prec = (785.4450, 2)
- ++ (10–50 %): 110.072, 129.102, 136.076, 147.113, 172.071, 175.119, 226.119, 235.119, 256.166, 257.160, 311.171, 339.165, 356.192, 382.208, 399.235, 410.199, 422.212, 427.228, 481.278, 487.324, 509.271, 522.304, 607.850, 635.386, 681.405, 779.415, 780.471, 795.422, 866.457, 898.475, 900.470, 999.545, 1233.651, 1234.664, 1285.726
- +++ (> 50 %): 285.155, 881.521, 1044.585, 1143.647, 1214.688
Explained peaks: 110.072 (immonium H), 129.102 (y1-18), 136.076 (immonium Y), 147.113 (y1), 172.071 (b2), 256.166 (internal LAA), 257.160 (a3), 285.155 (b3), 339.165 (b4-17), 356.192 (b4), 399.235 (a5), 410.199 (b5-17), 422.212 (internal GHNL), 427.228 (b5), 487.324 (y4), 509.271 (b6-17), 607.850 (y11^2), 681.405 (y6), 780.471 (y7), 881.521 (y8), 1044.585 (y9), 1143.647 (y10), 1214.688 (y11), 1285.726 (y12)
Hits:
1. GNLAAVYTVGHNLIK (probable, 90%)
Modified residues: none
Chemical formula: C71H116N20O20
Share of listed intensity explained: 74%
Protein match: Beta-klotho (KLB, Q86Z14)
Location: 261-275
Organism: Homo sapiens
Neutral mass: 1568.875 Da
Stretches of unproven order: G1-N2, G10-H11, N12-I14

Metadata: Species sampled: Homo sapiens. Experimental condition: run type: fraction series; strain: Hep3B; material: cells; health: hepatocellular carcinoma; method: Q Exactive, data-dependent LC-MS/MS; fraction: fraction 16. Fragmentation technique: HCD.